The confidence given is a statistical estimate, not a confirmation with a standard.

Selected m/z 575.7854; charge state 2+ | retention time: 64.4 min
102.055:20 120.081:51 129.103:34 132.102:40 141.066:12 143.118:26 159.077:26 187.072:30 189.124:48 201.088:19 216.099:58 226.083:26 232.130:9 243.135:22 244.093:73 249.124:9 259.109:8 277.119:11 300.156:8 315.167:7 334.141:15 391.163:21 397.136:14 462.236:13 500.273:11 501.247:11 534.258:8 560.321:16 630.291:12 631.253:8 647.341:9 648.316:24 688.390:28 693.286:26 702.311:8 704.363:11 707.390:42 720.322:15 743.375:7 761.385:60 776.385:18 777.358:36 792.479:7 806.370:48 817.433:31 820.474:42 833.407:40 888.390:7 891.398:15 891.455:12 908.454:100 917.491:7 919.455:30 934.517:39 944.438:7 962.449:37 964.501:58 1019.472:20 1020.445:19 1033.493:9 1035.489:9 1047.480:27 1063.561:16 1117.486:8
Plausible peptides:
* GEFEKELEGI	near certain, 99%
Modified residues: none
Formula: C51H79N11O19
Intensity explained: 33%
Cleavages seen: 7 of 9
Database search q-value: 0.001
Protein's organism: Homo sapiens
Precursor neutral mass: 1149.556 Da
Residues the ladder does not order: G1-E2, K5-E6
Marked peaks: y1 = 132.10 | y2 = 189.12 | y6 = 688.39 | y7 = 817.43 | y8 = 964.50 | b2 = 187.07 | b3 = 334.14 | b6 = 720.32 | b7 = 833.41 | b8 = 962.45 | b9 = 1019.47 | y3-H2O = 300.16 | b6-H2O = 702.31 | b8-H2O = 944.44 | a2 = 159.08 | int. EKEL = 500.27 | int. EFEK = 534.26 | Imm-E = 102.06 | Imm-F = 120.08
Probably mixed in: NEFGEKWEL, charge 2, m/z 576.27; its peaks: b2 = 244.09 | b3 = 391.16 | y5 = 704.36 | y6 = 761.39 | b7 = 891.40 | y7 = 908.45 | b8 = 1020.45

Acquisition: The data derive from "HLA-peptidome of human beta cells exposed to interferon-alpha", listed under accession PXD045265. organism=Homo sapiens. Recorded for this sample: strain: ECN90 beta-cell line; material: pancreatic beta cells; treatment: interferon-alpha; fraction: odd HPLC fractions pool. The spectra come from peptides that were not subjected to protease digestion. The experiment used Q Exactive HF as its mass spectrometer.